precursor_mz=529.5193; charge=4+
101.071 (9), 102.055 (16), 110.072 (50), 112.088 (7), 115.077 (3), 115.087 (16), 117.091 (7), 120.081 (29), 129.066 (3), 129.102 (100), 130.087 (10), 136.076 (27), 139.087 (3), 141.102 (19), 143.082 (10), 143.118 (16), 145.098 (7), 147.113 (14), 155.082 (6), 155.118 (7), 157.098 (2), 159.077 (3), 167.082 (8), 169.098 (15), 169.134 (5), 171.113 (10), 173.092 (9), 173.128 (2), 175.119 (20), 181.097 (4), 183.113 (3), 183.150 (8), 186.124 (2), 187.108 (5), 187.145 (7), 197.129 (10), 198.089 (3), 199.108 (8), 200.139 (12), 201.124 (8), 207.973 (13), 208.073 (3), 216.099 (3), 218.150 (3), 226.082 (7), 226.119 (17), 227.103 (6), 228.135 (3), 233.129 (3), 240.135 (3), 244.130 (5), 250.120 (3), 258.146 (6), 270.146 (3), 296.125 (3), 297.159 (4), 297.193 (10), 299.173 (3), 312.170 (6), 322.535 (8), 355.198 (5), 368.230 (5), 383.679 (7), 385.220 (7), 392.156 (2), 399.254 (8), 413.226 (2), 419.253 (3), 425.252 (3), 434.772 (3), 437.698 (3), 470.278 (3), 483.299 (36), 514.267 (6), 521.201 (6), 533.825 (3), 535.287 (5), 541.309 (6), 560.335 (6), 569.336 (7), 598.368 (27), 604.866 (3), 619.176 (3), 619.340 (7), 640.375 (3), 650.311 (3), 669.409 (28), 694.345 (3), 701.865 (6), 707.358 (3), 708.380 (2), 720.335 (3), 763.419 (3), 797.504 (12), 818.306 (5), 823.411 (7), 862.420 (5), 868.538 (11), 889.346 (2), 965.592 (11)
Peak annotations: {"129.102": "y1-H2O+", "483.299": "y9++", "669.409": "y6+", "598.368": "y5+", "226.119": "int(AAT-H2O)", "102.055": "a1+", "147.113": "y1+", "797.504": "y7+", "965.592": "y9+", "868.538": "y8+", "130.087": "y1-NH3+", "297.193": "int(PAK)", "322.535": "y9+++", "399.254": "y7++", "112.088": "imm. R-NH3", "226.082": "b2-H2O+", "569.336": "y11++", "560.335": "y11-H2O++", "368.230": "int(PAKA)", "244.130": "int(AAT)", "818.306": "b7-H2O+", "355.198": "int(PEK)", "640.375": "y13++", "533.825": "y10++", "604.866": "y12++", "619.176": "b5-H2O+", "216.099": "a2+", "434.772": "y8++", "270.146": "int(ATP)", "889.346": "b8-H2O+"}
Peptide matches:
1. ENS[Phospho]PEKAAAATPAKAPRPTK (confidence 99%)
Formula: C87H148N27O32P | Monoisotopic mass: 2114.0521 Da | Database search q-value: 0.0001 | From protein: U3 snoRNA associated (NCU07551, Q7S2Z8) | Position in protein: 12-31 | Protein's organism: Neurospora crassa | Neutral mass: 2114.048 Da | Order taken from the database: E1-A7, P16-T19

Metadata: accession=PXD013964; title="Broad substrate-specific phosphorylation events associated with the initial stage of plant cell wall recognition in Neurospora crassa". The origin of the sample is Neurospora crassa. Sample details: strain: FGSC 2489; genotype: wild type; medium: Vogel's salts, pre-grown on 2% sucrose; treatment: D-glucose; dose: 2 mM; time: 2 minute; extract: IMAC phosphopeptide enrichment. enzyme=trypsin. The experiment used Q Exactive as its mass spectrometer.